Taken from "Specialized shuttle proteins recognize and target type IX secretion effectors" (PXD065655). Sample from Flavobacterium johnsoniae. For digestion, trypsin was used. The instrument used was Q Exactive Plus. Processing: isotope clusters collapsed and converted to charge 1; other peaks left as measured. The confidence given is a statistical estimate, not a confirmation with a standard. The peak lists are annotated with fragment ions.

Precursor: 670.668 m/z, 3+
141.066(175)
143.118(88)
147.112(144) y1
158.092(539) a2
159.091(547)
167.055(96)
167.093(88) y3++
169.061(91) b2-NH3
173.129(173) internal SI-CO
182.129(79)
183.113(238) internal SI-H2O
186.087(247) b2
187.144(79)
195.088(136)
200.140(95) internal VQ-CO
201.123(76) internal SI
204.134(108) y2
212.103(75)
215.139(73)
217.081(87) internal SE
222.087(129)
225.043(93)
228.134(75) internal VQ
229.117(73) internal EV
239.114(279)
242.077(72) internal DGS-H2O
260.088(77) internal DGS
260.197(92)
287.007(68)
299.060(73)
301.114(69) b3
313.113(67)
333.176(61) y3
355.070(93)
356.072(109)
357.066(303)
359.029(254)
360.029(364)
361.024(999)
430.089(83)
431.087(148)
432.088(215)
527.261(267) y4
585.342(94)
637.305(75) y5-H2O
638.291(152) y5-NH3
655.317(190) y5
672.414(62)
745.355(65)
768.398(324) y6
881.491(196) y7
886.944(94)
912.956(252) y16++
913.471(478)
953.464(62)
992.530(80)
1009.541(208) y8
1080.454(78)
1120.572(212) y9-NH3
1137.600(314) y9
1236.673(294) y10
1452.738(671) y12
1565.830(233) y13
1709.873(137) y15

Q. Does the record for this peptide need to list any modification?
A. The answer is yes: carbamidomethylation on H15.

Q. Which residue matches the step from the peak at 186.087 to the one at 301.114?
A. The spacing comes out at 115.027. That corresponds to aspartate (D), residue mass 115.027.

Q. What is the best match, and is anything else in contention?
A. NADGSISEVQQLIQH[Carbamidomethyl]EGK (prob. 85%)

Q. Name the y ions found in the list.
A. y1, y2, y3, y4, y5, y6, y7, y8, y9, y10, y12, y13, y15 and y16.

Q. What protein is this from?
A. 6-phosphogluconolactonase (SAMN05444388_105195, A0A1M5P155), residues 138 to 155.